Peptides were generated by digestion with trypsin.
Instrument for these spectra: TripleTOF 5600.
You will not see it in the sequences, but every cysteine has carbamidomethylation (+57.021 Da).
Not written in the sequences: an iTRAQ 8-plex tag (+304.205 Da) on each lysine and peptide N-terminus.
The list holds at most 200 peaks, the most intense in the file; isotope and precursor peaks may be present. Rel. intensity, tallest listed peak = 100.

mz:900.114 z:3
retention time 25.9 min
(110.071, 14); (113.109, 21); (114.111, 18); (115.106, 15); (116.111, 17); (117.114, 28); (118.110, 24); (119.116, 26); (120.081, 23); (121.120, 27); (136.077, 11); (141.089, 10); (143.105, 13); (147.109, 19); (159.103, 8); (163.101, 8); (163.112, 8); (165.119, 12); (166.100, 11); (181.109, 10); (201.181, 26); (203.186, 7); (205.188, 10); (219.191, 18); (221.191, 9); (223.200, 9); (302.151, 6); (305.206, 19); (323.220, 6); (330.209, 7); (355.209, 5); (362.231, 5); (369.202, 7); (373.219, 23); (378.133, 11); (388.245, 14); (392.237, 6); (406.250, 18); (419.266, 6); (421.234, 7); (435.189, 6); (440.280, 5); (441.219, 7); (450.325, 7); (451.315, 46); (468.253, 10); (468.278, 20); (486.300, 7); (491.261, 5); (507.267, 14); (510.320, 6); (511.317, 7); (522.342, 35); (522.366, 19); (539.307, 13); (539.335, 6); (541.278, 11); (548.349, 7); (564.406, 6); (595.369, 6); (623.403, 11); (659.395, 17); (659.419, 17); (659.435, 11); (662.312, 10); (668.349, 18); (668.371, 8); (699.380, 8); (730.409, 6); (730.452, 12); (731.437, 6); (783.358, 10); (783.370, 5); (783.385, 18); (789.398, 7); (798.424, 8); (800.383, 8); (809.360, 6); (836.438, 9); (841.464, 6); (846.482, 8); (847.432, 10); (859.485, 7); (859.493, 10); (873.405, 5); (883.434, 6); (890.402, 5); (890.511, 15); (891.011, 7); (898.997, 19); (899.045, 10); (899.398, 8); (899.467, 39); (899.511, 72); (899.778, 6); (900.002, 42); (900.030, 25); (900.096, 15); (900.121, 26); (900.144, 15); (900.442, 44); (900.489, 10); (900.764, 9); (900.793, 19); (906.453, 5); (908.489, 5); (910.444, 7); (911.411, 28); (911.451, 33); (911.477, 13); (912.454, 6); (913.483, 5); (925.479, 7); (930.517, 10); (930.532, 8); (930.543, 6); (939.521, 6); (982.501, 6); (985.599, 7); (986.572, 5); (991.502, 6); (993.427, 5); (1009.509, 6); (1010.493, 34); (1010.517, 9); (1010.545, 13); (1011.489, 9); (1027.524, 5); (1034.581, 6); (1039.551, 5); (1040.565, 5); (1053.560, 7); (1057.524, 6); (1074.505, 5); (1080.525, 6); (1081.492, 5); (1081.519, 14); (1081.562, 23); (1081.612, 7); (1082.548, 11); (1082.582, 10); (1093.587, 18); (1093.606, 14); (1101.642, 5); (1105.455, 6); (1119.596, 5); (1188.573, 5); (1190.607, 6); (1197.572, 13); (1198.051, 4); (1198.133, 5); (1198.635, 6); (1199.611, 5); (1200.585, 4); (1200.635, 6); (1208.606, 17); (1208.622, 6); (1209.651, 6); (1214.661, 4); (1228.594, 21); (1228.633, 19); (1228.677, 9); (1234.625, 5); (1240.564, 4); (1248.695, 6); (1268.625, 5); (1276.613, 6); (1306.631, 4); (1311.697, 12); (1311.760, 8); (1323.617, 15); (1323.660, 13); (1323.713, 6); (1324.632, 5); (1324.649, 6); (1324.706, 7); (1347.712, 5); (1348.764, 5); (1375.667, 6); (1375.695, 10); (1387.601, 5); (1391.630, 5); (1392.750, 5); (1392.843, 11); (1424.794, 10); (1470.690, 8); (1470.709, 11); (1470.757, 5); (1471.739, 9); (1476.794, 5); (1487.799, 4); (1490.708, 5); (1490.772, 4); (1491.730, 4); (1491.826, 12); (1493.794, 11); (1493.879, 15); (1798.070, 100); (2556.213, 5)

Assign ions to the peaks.
y1 +K	451.315
y2 +A	522.366
y3 +H	659.419
y3^2	330.209
y4 +A	730.452
y5 +E	859.493
y6 +A	930.532
y7 +Y	1093.587
y8 +D	1208.606
y9 +N(deam)	1323.660
y10 +F	1470.709
y16^2	1080.525
b1 +Y	468.278
b2 +A	539.307
b3 +E	668.349
b4 +D	783.385
b5 +Q	911.451
b6 +V	1010.517
b7 +A	1081.562
b8 +F	1228.633
b9 +F	1375.695
b10 +N(deam)	1490.708
y8-18	1190.607
y9-17	1306.631
y11-18^2	800.383
a1	440.280
a2	511.317
a7	1053.560
prec^3	900.121
int(FN(deam)D)	378.133
int(YAEA)	435.189
Imm-H	110.071
Imm-Y	136.077
tag reporter	113.109
tag reporter	114.111
tag reporter	115.106
tag reporter	116.111
tag reporter	117.114
tag reporter	118.110
tag reporter	119.116
tag reporter	121.120
b5 iso1	912.454

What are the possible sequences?
YAEDQVAFFN(deam)DYAEAHAK
Posterior probability: 0.95
Runners-up: nothing close

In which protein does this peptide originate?
L-ascorbate peroxidase (Ahy_A07g033732, A0A445CA13), residues 341 to 358; number of other genes with the same peptide: 2.

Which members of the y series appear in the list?
y1, y2, y3, y4, y5, y6, y7, y8, y9, y10 and y16.

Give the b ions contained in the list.
b1, b2, b3, b4, b5, b6, b7, b8, b9 and b10.